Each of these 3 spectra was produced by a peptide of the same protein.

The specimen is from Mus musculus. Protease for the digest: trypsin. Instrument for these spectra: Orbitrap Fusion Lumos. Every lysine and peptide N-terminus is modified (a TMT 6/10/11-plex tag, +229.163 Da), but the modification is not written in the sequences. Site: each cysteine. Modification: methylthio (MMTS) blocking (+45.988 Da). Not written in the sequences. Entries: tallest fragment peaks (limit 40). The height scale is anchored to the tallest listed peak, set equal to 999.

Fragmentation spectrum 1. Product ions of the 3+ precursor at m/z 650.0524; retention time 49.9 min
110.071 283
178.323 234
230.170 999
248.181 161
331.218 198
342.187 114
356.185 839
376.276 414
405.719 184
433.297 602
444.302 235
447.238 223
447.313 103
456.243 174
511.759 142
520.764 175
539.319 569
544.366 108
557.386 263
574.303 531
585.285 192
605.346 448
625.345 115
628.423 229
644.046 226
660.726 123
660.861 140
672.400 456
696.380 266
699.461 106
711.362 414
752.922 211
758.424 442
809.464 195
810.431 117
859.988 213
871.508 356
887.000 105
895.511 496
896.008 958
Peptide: TLLAAGDKDGDGK
Reliability: 0.99
Annotated peaks: 230.170 = whole tag, 331.218 = b1, 376.276 = y1, 433.297 = y2, 444.302 = b2, 539.319 = y6²⁺, 557.386 = b3, 605.346 = y4, 625.345 = y8²⁺, 628.423 = b4, 644.046 = precursor-H2O³⁺, 660.861 = y9²⁺, 672.400 = b9²⁺, 696.380 = y10²⁺, 699.461 = b5, 752.922 = y11²⁺, 758.424 = b11²⁺, 809.464 = y12²⁺, 871.508 = b7

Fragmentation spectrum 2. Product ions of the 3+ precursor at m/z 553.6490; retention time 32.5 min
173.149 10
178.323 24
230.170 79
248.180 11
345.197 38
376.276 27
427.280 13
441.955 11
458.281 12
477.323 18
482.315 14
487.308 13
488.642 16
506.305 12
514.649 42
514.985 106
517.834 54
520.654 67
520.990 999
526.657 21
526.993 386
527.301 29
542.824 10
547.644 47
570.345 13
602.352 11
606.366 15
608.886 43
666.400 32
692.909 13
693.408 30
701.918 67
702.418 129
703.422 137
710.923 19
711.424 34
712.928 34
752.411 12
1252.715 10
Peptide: DLS[+79.9663]AKETK
Reliability: 0.99
Annotated peaks: 230.170 = whole tag, 345.197 = b1, 376.276 = y1, 458.281 = b2, 477.323 = y2, 482.315 = y4²⁺, 487.308 = int KE, 517.834 = y5²⁺, 520.990 = precursor-H3PO4³⁺, 542.824 = b6-H3PO4²⁺, 547.644 = precursor-H2O³⁺, 606.366 = y3, 608.886 = y7-H3PO4²⁺

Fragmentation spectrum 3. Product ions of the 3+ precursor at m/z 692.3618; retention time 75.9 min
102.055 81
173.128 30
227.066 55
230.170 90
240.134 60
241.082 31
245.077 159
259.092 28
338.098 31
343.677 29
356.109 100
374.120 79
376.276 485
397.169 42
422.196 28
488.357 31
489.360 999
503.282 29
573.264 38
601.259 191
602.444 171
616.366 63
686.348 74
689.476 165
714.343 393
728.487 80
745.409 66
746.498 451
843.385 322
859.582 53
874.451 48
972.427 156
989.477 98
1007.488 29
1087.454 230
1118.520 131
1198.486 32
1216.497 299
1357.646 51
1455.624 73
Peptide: S[+79.9663]GFIEEDELGSILK
Reliability: 0.99
Annotated peaks: 102.055 = E immonium, 227.066 = int ED-H2O, 230.170 = whole tag, 241.082 = int EE-H2O, 245.077 = int ED, 259.092 = int EE, 356.109 = int EED-H2O, 374.120 = int EED, 376.276 = y1, 397.169 = b1, 489.360 = y2, 503.282 = b3-H3PO4, 573.264 = a3, 601.259 = b3, 602.444 = y3, 616.366 = b4-H3PO4, 686.348 = a4, 689.476 = y4, 714.343 = b4, 728.487 = y5-H2O, 745.409 = b5-H3PO4, 746.498 = y5, 843.385 = b5, 859.582 = y6, 874.451 = b6-H3PO4, 972.427 = b6, 989.477 = b7-H3PO4, 1087.454 = b7, 1118.520 = b8-H3PO4, 1198.486 = b8-H2O, 1216.497 = b8, 1455.624 = b11-H2O

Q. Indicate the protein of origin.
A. Parvalbumin alpha (Pvalb, P32848).

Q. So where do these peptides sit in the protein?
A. SGFIEEDELGSILK (56-69), DLSAKETK (77-84), TLLAAGDKDGDGK (85-97).

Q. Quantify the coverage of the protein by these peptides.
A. 35 of 110 residues, which is 32%.